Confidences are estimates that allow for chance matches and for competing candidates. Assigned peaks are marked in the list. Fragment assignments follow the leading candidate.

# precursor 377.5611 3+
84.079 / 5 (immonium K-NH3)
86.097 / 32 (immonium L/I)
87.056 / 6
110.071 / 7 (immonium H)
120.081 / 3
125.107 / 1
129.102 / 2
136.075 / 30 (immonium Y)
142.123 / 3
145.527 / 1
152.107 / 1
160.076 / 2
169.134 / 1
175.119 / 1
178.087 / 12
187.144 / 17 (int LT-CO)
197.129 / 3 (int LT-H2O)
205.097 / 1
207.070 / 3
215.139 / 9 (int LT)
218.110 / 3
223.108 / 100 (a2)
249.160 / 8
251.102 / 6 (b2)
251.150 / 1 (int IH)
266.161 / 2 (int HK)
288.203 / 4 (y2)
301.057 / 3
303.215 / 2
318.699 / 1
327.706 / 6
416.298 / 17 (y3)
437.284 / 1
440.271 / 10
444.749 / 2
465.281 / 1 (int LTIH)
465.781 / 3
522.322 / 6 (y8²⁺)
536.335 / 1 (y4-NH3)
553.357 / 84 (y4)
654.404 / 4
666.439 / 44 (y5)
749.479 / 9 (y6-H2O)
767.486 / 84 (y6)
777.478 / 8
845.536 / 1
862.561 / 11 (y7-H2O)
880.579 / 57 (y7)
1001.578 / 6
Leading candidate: SYLTIHKRI [99%]
Calculated monoisotopic mass: 1129.6608 Da; Intensity explained: 85%; Bonds covered: 7 of 8; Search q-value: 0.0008; Organism: Homo sapiens; Neutral mass: 1129.661 Da; Order not fixed by the main ion series: R8-I9

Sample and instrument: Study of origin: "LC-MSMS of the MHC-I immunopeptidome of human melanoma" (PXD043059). In terms of species, the sample is from Homo sapiens. The sample: extract: MHC class I immunoprecipitated peptides. Note that the peptides were measured with no protease digestion. The measurements were made on orbitrap.